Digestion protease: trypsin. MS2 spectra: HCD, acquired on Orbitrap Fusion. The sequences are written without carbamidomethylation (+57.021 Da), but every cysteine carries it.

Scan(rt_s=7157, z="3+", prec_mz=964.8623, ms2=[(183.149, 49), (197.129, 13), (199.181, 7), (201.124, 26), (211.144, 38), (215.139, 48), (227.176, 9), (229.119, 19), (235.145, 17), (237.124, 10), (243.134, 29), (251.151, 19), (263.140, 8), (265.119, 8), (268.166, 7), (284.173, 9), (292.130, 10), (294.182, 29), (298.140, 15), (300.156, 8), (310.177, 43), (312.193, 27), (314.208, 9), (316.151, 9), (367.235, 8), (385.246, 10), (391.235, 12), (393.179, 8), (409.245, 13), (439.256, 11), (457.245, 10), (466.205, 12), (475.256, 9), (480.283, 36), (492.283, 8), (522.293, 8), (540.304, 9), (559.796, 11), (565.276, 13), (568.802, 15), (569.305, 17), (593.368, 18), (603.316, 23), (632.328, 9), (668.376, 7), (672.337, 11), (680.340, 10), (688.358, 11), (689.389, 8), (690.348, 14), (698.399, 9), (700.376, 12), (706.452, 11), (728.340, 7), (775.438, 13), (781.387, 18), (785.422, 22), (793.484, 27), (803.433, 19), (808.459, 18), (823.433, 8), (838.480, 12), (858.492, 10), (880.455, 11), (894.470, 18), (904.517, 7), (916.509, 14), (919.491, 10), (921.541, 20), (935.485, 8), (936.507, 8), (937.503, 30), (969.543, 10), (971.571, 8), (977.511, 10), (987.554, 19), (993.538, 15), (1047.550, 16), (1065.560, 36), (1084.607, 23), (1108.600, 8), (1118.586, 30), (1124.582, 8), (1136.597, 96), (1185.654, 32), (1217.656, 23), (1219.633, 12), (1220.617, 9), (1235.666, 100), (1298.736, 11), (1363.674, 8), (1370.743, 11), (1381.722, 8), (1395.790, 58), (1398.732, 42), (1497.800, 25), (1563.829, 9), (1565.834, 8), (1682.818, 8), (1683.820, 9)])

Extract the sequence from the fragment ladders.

The precursor ion at m/z 964.8623 carries charge 3+, so its neutral mass is 2891.565 Da.

Beginning at water plus a proton (19.018), read the y ions from the C-terminus:
y2 310.177: +291.159 = a gap that may be K + Y (this step gives no order)
y3 409.245: +99.068 = V
y4 480.283: +71.038 = A
y5 593.368: +113.085 = L/I
y6 706.452: +113.084 = L/I
y7 793.484: +87.032 = S
y8 921.541: +128.057 = Q
y9 1084.607: +163.066 = Y
y10 1185.654: +101.047 = T
y11 1298.736: +113.082 = L/I
y12 1395.790: +97.054 = P
From the final y ion to the full peptide (MH+): 1496.78 = a gap that this step does not resolve

Start at 1.007 (a proton) and follow the b series from the N-terminus:
b2 243.134: +242.127 = a gap that may be E + L/I, or K + N (this step gives no order)
b? 808.459: +565.325 = a gap that this step does not resolve
b? 937.503: +129.044 = E
b? 1065.560: +128.057 = Q
b? 1136.597: +71.037 = A
b? 1235.666: +99.069 = V
b? 1398.732: +163.066 = Y
b? 1497.800: +99.068 = V

Combined: (242.127 Da)(565.325 Da)EQAVYVPLTYQSLLAV(291.159 Da). These steps give only the mass of each gap. Read L as L or I.

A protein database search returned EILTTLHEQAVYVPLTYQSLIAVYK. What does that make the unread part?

Gap 242.127 -> EI (242.127)
Gap 565.325 -> LTTLH (565.322)
Gap 291.159 -> YK (291.158)
Whole peptide: calculated 2891.568 Da, measured 2891.565.

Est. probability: 0.99
Assignments:
  183.149 internal PL-CO
  197.129 internal VP
  199.181 internal IL-CO
  201.124 internal SL
  211.144 internal PL
  215.139 a2
  227.176 internal IL
  235.145 internal VY-CO
  237.124 internal TY-CO
  243.134 b2
  251.151 internal LH
  263.140 internal VY
  265.119 internal TY
  292.130 internal YQ
  294.182 internal PLT-H2O
  310.177 y2
  312.193 internal PLT
  314.208 internal SLI
  385.246 internal SLIA
  391.235 y3-H2O
  393.179 internal TYQ
  409.245 y3
  439.256 b4-H2O
  466.205 internal HEQA
  475.256 internal PLTY
  480.283 y4
  540.304 b5-H2O
  559.796 b10-H2O 2+
  568.802 b10 2+
  569.305 b10 2+ M+1
  593.368 y5
  603.316 internal PLTYQ
  689.389 y12-H2O 2+
  690.348 internal PLTYQS
  698.399 y12 2+
  706.452 y6
  793.484 y7
  808.459 b7
  904.517 y8-NH3
  919.491 b8-H2O
  921.541 y8
  937.503 b8
  969.543 y17-H2O 2+
  1047.550 b9-H2O
  1065.560 b9
  1084.607 y9
  1108.600 a10
  1118.586 b10-H2O
  1136.597 b10
  1185.654 y10
  1217.656 b11-H2O
  1235.666 b11
  1298.736 y11
  1370.743 a12
  1395.790 y12
  1398.732 b12
  1497.800 b13